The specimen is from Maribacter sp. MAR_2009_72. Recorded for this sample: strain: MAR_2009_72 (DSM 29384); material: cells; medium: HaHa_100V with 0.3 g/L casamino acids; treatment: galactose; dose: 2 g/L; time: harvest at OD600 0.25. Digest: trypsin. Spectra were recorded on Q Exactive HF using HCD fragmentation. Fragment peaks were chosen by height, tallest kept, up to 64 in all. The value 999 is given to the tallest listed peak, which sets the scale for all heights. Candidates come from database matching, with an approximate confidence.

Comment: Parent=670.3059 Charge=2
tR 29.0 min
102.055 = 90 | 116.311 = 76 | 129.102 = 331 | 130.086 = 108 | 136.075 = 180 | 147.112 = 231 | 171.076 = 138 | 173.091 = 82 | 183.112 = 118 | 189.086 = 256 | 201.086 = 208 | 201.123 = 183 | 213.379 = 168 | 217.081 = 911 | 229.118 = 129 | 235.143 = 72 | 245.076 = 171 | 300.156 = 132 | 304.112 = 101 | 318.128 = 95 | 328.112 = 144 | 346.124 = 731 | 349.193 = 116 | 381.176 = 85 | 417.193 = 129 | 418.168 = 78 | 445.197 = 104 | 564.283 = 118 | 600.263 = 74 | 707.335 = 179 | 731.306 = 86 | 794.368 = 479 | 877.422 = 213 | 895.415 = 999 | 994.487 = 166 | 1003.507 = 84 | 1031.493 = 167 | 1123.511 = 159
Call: TDEVTSE[+14.0157]NTAMK
Confidence: good
Modifications: methylation on E7
Elemental formula: C53H90N14O24S
Calculated monoisotopic mass: 1338.5973 Da
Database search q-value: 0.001
Neutral mass: 1338.597 Da
Residues whose order the peaks leave open: T1-D2, N8-T9, A10-M11
Ions assigned:
Imm-E: 102.06
y1-H2O: 129.10
y1-NH3: 130.09
y1: 147.11
int. TA: 173.09
int. VT-H2O: 183.11
a2: 189.09
int. VT: 201.12
b2: 217.08
int. EV: 229.12
int. DE: 245.08
a3: 318.13
b3-H2O: 328.11
b3: 346.12
y3: 349.19
b4: 445.20
y5: 564.28
y6: 707.34
y7: 794.37
y8-H2O: 877.42
y8: 895.42
y9: 994.49
y10: 1123.51